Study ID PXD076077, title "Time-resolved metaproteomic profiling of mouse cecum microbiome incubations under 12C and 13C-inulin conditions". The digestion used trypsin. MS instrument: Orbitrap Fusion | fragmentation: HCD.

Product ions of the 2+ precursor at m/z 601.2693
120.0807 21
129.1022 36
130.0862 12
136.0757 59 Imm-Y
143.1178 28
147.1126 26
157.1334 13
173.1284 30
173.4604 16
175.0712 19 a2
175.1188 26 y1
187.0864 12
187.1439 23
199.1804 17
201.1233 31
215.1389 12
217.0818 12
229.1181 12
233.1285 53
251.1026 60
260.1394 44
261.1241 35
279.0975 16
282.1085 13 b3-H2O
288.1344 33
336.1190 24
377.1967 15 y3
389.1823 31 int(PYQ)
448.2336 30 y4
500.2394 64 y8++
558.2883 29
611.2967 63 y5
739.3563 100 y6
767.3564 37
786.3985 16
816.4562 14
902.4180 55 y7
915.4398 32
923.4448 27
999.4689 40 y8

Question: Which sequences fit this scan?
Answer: DSPYQYAAMR
Assignment confidence: firm
Next best: -

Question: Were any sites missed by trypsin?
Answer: There are none.

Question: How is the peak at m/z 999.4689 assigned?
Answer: m/z 999.4689 = y8; the last 8 residues (PYQYAAMR), charge 1+.

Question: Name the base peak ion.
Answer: That's y6 at m/z 739.3563, in other words the last 6 residues (QYAAMR), charge 1+.

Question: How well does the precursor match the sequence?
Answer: The theoretical m/z is 601.2690, which gives an error of +0.6 ppm.